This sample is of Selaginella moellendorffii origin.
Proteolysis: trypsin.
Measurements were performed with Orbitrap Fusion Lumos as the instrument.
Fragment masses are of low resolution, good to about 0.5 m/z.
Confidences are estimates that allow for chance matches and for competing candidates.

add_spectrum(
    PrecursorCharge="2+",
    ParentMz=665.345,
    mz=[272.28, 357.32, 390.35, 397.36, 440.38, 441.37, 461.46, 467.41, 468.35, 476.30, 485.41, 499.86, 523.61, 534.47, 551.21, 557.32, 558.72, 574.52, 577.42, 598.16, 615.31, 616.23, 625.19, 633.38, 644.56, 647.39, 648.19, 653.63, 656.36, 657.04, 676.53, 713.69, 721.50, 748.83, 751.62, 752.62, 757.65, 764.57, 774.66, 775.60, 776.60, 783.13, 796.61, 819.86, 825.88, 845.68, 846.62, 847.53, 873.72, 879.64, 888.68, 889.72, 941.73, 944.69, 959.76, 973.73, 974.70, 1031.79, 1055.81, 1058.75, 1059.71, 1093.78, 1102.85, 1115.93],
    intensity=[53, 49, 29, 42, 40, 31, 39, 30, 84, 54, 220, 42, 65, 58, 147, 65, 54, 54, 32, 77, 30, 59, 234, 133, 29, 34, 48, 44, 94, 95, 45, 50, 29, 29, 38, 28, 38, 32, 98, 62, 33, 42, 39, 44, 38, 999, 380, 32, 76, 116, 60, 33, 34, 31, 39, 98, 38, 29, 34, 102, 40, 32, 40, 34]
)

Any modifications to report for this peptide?
No modifications to list.

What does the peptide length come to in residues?
A total of 12 residues.

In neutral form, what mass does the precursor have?
That works out to 1328.675 Da: (m/z − 1.00728) × 2.

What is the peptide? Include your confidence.
LGDAQPDVYVPR, 99%

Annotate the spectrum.
y2 +PR 272.28; y4 +YV 534.47; y5 +V 633.38; y7 +PD 845.68; y8 +Q 973.73; b4 357.32; b5 +Q 485.41; b8 +PDV 796.61; b9 +Y 959.76; b10 +V 1058.75; b5-H2O 467.41; b5-NH3 468.35; b9-H2O 941.73; precursor-H2O^2+ 656.36; y7 M+1 846.62; y8 M+1 974.70; b10 M+1 1059.71

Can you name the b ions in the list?
b4, b5, b8, b9 and b10.

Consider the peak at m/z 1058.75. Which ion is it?
It is b10 at m/z 1058.75: the first 10 residues (LGDAQPDVYV), charge 1+.

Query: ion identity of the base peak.
You are looking at y7 at m/z 845.68, which corresponds to the last 7 residues (PDVYVPR), charge 1+.